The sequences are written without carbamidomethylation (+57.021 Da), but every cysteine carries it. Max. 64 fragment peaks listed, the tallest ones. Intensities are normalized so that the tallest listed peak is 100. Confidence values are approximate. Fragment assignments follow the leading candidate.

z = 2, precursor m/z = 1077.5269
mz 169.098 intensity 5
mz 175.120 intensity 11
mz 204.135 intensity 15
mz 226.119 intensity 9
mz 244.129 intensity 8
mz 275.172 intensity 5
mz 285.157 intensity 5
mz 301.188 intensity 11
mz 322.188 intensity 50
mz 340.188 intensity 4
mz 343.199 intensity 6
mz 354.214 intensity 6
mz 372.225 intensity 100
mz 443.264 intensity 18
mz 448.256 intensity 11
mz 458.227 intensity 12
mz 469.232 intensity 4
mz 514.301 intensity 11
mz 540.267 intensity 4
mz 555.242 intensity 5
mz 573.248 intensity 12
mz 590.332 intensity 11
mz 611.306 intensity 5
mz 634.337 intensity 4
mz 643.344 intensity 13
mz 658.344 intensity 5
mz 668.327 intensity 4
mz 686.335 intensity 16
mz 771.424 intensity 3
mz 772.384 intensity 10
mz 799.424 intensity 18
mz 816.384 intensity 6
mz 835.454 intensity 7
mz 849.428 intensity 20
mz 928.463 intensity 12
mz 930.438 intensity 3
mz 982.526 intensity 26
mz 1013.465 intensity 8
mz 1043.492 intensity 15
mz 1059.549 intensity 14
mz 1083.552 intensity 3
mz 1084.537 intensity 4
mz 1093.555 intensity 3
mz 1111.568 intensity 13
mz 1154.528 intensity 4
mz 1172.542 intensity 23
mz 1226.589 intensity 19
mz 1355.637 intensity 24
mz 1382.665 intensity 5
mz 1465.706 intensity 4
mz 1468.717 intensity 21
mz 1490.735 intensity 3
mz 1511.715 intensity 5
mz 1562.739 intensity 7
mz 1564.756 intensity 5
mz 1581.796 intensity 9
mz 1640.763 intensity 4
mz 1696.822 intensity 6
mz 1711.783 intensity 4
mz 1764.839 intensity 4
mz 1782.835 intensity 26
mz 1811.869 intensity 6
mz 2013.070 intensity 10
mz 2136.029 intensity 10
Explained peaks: {"372.225": "y4", "1782.835": "b16", "982.526": "y10", "1355.637": "y13", "1172.542": "b10", "1468.717": "y14", "1226.589": "y12", "443.264": "y5", "799.424": "b7", "686.335": "b6", "204.135": "y2", "1043.492": "b9", "1111.568": "y11", "643.344": "y7", "928.463": "b8", "458.227": "b4", "573.248": "b5", "514.301": "y6", "772.384": "y8", "226.119": "b2-H2O", "1581.796": "y15", "244.129": "b2", "1013.465": "y19^2", "343.199": "b3", "354.214": "y4-H2O", "1811.869": "y17", "1696.822": "y16", "275.172": "y3", "555.242": "b5-H2O", "1382.665": "b12", "169.098": "int(AP)", "658.344": "a6", "611.306": "int(PIEEAA)", "1511.715": "b13", "1564.756": "y15-NH3", "668.327": "b6-H2O", "1711.783": "b15", "340.188": "int(EPI)", "540.267": "int(PIEEA)", "469.232": "int(EPIE)", "1154.528": "b10-H2O", "1640.763": "b14", "1764.839": "b16-H2O", "1093.555": "y11-H2O", "771.424": "a7"}
Peptide call: KDVDDLLEDEPIEEAAPAGK (secure)
Modified residues: none; Error: +0.8 ppm; Share of listed intensity explained: 74%; Bond coverage: 17 of 19; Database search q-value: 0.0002; Source protein: RNA polymerase sigma factor SigA (hrdB1, A0ABY3Z1X8); Location: 161-180; Taxon: Streptomyces rimosus; Residues the ladder does not order: P11-I12, G19-K20

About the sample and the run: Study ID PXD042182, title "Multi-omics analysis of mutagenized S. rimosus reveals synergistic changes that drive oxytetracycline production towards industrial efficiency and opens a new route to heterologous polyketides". Derived from Streptomyces rimosus subsp. rimosus. The sample: material: cells. Proteins were digested with trypsin. Spectra from Q Exactive HF. Fragments with a clear isotope pattern were recalculated as singly charged ions.